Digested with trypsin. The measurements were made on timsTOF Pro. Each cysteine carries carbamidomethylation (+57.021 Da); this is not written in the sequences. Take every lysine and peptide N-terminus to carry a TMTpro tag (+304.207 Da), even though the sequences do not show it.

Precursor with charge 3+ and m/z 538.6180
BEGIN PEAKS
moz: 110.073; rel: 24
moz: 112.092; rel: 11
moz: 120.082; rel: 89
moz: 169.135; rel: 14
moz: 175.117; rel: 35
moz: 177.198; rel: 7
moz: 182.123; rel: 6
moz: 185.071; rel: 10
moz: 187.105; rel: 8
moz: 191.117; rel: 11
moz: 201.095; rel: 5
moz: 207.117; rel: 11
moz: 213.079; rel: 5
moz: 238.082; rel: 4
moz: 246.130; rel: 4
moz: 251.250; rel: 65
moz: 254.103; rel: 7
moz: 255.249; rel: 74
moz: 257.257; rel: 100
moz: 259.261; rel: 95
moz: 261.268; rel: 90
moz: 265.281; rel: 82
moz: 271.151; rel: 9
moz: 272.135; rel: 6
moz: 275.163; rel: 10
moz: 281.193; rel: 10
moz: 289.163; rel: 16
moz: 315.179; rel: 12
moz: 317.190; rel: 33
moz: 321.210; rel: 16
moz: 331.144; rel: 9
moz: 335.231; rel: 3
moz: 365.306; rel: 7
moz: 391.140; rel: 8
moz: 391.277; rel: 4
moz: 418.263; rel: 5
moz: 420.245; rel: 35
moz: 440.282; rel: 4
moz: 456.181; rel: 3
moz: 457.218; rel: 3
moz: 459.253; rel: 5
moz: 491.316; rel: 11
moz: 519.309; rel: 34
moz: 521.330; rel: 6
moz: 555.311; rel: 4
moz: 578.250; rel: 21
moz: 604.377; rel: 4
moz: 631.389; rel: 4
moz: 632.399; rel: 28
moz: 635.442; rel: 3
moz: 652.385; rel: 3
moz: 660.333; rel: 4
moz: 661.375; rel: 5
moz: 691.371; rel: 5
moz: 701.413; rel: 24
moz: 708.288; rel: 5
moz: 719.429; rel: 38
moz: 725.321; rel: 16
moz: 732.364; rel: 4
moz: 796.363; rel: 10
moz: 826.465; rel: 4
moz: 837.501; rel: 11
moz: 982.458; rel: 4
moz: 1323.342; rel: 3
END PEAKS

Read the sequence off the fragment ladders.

Precursor (3+) at m/z 538.6180: neutral mass 1612.832 Da.

y ladder (C-terminus first), start = water + proton (19.018):
y1 175.117: +156.099 = R
y2 289.163: +114.046 = N
y? 578.250: +289.087 = tentatively C(+57.02) + E, order unknown
y? 725.321: +147.071 = F
y? 796.363: +71.042 = A
y? 982.458: +186.095 = tentatively W, or S + V, order unknown
Spacing between the final y ion and MH+: 631.38 = an unassigned stretch

b series, N-terminal end first, starting from the mass of a proton (1.007):
b1 420.245: +419.238 = D with the terminal +304.21
b2 519.309: +99.064 = V
b3 632.399: +113.090 = L/I
b4 719.429: +87.030 = S

From b 719.429, y 796.363 and the neutral mass: 99.05 = V

These singly charged ions give only part of the sequence: DVLSVAF(289.087 Da)NR. Any L could be I.

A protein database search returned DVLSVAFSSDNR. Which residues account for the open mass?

SSD weighs 289.091, for the gap of 289.087.
Total: 1612.838 Da calculated, 1612.832 Da from the precursor.

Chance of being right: 0.99
Ions assigned: 120.082 imm(F) | 175.117 y1 | 271.151 y2-18 | 272.135 y2-17 | 289.163 y2 | 420.245 b1 | 491.316 a2 | 519.309 b2 | 578.250 y5 | 632.399 b3 | 701.413 b4-18 | 708.288 y6-17 | 719.429 b4 | 725.321 y6 | 796.363 y7 | 982.458 y9